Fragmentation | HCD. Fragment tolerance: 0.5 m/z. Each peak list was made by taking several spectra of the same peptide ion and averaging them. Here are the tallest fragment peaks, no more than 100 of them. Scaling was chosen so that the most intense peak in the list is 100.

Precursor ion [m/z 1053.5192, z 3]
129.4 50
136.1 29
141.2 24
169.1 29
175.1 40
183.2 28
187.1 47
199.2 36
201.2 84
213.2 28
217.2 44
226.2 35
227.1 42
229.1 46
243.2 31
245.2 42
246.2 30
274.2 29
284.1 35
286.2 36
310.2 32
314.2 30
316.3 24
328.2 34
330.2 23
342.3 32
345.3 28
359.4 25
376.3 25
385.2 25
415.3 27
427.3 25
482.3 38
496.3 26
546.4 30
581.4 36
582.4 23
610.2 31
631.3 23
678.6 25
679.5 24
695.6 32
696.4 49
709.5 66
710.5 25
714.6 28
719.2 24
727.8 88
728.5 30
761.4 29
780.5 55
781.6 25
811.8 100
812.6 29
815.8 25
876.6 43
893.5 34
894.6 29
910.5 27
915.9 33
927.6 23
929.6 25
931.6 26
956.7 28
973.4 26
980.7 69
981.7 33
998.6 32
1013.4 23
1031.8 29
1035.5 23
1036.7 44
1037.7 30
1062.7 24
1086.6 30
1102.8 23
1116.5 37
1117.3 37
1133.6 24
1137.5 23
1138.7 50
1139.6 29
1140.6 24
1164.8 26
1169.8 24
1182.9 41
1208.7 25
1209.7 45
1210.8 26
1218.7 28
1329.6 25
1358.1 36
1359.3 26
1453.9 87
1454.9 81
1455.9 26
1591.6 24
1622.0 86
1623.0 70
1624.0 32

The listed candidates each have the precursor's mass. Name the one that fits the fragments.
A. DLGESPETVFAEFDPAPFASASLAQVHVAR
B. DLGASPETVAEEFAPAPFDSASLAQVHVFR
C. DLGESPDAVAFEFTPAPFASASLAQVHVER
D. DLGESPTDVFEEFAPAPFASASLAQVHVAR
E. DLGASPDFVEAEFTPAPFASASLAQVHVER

Option: A; peptide: DLGESPETVFAEFDPAPFASASLAQVHVAR.

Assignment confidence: 99%
Peaks accounted for: 175.1: y1, 201.2: a2, 229.1: b2, 246.2: y2, 286.2: b3, 345.3: y3, 415.3: b4, 482.3: y4, 581.4: y5, 695.6: y20(3+), 709.5: y6, 710.5: y6 iso1, 728.5: b7, 780.5: y7, 781.6: y7 iso1, 811.8: y16(2+), 893.5: y8, 910.5: b9-H2O, 980.7: y9, 981.7: y9 iso1, 1116.5: y21(2+), 1133.6: b22(2+), 1138.7: y11, 1139.6: y11 iso1, 1209.7: y12, 1210.8: y12 iso1, 1329.6: y25(2+), 1453.9: y14, 1454.9: y14 iso1, 1622.0: y16, 1623.0: y16 iso1